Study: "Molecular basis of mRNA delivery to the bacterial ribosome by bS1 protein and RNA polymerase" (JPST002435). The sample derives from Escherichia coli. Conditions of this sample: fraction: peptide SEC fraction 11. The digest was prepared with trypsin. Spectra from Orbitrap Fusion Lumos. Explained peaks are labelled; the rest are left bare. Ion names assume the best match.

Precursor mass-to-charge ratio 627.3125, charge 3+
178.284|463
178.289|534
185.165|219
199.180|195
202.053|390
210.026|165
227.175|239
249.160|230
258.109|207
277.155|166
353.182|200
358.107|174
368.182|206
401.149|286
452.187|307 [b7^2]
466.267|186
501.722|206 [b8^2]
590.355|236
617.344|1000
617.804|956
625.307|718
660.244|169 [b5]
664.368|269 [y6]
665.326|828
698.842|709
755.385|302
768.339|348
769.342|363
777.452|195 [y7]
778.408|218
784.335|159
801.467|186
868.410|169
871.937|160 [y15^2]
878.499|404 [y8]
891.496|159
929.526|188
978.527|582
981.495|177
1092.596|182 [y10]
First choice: HFDEMKDVTIADLFAK
Match probability: 90%
Alternatives: nothing close
Chemical formula: C85H130N20O26S
Monoisotopic mass: 1878.9186 Da
Mass error: -1.5 ppm
Matched intensity: 14%
Protein's organism: Escherichia coli